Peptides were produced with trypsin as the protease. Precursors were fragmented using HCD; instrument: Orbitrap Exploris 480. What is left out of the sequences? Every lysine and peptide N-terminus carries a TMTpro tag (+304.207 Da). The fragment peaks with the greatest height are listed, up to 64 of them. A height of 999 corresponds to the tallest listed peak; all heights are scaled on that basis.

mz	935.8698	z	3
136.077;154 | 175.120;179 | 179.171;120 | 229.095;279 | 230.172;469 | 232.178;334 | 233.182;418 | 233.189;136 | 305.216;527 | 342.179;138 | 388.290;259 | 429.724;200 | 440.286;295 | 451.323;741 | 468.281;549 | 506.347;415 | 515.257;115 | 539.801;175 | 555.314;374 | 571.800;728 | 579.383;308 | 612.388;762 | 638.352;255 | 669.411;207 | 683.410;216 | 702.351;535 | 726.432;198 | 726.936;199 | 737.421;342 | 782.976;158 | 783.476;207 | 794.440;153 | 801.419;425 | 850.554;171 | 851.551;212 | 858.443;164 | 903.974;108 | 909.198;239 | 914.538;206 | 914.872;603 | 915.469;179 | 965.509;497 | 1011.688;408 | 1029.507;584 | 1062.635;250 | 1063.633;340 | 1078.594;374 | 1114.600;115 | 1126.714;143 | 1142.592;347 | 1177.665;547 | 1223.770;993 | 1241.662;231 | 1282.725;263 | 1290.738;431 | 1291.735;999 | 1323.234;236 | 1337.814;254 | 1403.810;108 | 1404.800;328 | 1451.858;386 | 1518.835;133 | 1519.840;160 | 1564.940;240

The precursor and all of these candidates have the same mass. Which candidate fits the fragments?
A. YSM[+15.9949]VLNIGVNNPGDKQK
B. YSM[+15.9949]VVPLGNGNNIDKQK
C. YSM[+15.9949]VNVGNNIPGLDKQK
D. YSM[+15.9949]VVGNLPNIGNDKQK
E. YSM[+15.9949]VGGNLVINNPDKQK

Result: E, YSM[+15.9949]VGGNLVINNPDKQK. Matched fragment ions of the b and y series: 9 for A, 9 for B, 10 for C, 9 for D and 22 for E.

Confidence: very high, 99%
Fragment assignments: y5 at 1223.770, y5²⁺ at 612.388, y1 at 451.323, parent-CH4SO³⁺ isotope at 914.872, b7 at 1029.507, b1 at 468.281, b9-CH4SO at 1177.665, b3 at 702.351, cleaved tag at 305.216, b7-CH4SO at 965.509, b4 at 801.419, y3²⁺ at 506.347, y3 at 1011.688, y7 at 1451.858, b8-CH4SO at 1078.594, b2 at 555.314, b8 at 1142.592, b4-CH4SO at 737.421, b11-CH4SO at 1404.800, y2 at 579.383, a1 at 440.286, NN internal at 229.095, b3-CH4SO at 638.352, y6 at 1337.814, y8 at 1564.940, b9 at 1241.662, y6²⁺ at 669.411, y8²⁺ isotope at 783.476, parent-CH4SO³⁺ at 914.538, y7²⁺ isotope at 726.936, y7²⁺ at 726.432, b6 at 915.469, b5 at 858.443, b12-CH4SO isotope at 1519.840, y8²⁺ at 782.976, imm. Y at 136.077, b5-CH4SO at 794.440, y4 at 1126.714, INN internal at 342.179, b12-CH4SO at 1518.835, a8 at 1114.600